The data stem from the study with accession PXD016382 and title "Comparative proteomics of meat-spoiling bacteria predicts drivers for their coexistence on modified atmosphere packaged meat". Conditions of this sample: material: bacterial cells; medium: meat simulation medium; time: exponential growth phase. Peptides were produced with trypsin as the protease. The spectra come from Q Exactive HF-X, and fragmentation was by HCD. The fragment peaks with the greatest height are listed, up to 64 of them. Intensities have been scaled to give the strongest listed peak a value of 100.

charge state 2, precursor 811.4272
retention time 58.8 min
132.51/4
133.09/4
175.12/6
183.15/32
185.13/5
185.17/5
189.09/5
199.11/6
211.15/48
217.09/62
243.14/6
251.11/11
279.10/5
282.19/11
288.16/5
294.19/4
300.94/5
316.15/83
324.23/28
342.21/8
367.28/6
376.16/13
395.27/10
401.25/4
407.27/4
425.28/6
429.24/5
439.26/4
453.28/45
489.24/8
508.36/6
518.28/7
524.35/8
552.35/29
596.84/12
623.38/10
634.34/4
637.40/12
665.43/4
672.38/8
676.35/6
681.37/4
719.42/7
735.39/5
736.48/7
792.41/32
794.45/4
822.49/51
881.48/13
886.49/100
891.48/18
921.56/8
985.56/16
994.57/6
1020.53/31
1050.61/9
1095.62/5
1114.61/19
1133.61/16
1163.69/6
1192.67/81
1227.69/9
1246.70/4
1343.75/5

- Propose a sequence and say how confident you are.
  DYPLIEVGTMTLNR (firm)

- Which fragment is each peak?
  175.12  y_1+
251.11  a_2+
279.10  b_2+
376.16  b_3+
489.24  b_4+
634.34  y_5+
672.38  y_12++
735.39  y_6+
792.41  y_7+
891.48  y_8+
1020.53  y_9+
1133.61  y_10+
1246.70  y_11+
1343.75  y_12+
Another precursor seems to contribute: SEVIPTISLTEIYR, charge 2, m/z 810.96; its peaks: b_2+ 217.09, b_3+ 316.15, b_4+ 429.24, y_5+ 681.37, y_6+ 794.45, y_7+ 881.48, y_8+ 994.57, y_9+ 1095.62, y_10+ 1192.67